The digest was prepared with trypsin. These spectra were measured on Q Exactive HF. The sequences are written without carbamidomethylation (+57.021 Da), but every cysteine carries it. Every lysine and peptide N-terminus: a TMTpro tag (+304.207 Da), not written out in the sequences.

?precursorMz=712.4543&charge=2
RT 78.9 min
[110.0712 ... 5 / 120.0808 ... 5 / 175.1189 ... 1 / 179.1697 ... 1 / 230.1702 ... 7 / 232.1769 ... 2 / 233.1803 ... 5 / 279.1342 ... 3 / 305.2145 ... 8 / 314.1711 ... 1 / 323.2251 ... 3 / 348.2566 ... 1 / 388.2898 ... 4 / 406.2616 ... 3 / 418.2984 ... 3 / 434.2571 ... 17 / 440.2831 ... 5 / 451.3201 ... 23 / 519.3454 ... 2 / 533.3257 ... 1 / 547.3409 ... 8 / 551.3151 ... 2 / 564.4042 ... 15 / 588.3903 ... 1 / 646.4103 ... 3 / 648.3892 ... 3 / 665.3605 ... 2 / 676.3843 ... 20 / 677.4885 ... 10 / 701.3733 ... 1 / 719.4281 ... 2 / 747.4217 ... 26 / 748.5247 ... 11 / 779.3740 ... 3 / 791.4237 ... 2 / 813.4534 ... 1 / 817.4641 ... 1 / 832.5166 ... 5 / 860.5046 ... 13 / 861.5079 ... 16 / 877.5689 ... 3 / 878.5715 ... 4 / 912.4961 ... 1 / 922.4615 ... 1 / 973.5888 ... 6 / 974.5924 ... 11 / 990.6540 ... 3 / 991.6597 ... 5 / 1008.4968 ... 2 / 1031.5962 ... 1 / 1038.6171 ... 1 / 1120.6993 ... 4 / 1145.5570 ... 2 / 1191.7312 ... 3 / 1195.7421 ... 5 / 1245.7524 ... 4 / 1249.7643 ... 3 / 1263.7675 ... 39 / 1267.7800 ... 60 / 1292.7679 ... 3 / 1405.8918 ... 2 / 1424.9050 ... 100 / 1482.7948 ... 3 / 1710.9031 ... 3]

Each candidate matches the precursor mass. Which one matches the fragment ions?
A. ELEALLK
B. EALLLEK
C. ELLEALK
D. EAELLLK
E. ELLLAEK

Option A: ELEALLK. b and y ions matched to peaks: 12 for A, 4 for B, 8 for C, 8 for D and 6 for E.

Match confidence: 99%
Peak labels:
ion	m/z
y1	451.3201
y2	564.4042
y3	677.4885
y4	748.5247
y5	877.5689
y6	990.6540
b1	434.2571
b2	547.3409
b3	676.3843
b4	747.4217
b5	860.5046
b6	973.5888
a1	406.2616
a2	519.3454
a3	648.3892
a4	719.4281
int LEA	314.1711
intact tag	305.2145